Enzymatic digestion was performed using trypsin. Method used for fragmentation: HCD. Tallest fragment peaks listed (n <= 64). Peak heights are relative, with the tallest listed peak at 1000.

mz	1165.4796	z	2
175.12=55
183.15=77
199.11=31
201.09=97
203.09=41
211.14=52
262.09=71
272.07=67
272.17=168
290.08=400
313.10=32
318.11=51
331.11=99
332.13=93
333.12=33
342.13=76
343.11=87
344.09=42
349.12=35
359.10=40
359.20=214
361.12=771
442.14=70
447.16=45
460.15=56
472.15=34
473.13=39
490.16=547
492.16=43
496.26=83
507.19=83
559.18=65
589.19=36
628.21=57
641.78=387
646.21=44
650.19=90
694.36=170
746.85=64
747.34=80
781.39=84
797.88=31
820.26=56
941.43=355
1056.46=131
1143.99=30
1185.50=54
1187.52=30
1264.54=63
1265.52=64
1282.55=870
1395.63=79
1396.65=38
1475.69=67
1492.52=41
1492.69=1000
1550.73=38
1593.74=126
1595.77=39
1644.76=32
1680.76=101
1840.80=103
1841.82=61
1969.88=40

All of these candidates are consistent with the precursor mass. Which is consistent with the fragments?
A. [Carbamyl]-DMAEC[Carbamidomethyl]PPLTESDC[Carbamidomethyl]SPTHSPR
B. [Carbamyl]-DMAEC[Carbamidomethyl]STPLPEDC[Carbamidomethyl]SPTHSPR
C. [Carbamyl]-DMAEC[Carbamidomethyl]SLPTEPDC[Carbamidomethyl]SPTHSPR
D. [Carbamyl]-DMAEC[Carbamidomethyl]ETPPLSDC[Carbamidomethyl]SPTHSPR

B, sequence [Carbamyl]-DMAEC[Carbamidomethyl]STPLPEDC[Carbamidomethyl]SPTHSPR. Matched fragment ions of the b and y series: 15 for A, 21 for B, 18 for C and 15 for D.

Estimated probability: 99%
Assignments: {"175.12": "y1", "183.15": "internal-PL-CO", "199.11": "internal-TP", "201.09": "internal-AE", "203.09": "internal-MA", "211.14": "internal-PL", "262.09": "a2", "272.07": "b2-H2O", "272.17": "y2", "290.08": "b2", "331.11": "internal-C[Carbamidomethyl]ST-H2O", "332.13": "internal-MAE", "333.12": "a3", "342.13": "internal-PED", "343.11": "b3-H2O", "349.12": "internal-C[Carbamidomethyl]ST", "359.20": "y3", "361.12": "b3", "460.15": "internal-DC[Carbamidomethyl]SP", "472.15": "b4-H2O", "490.16": "b4", "492.16": "internal-MAEC[Carbamidomethyl]", "496.26": "y4", "589.19": "internal-PEDC[Carbamidomethyl]S", "641.78": "y11++", "650.19": "b5", "694.36": "y6", "746.85": "y13++", "781.39": "y7", "820.26": "b7-H2O", "941.43": "y8", "1056.46": "y9", "1185.50": "y10", "1264.54": "y11-H2O", "1265.52": "y11-NH3", "1282.55": "y11", "1395.63": "y12", "1492.69": "y13", "1593.74": "y14", "1680.76": "y15", "1840.80": "y16"}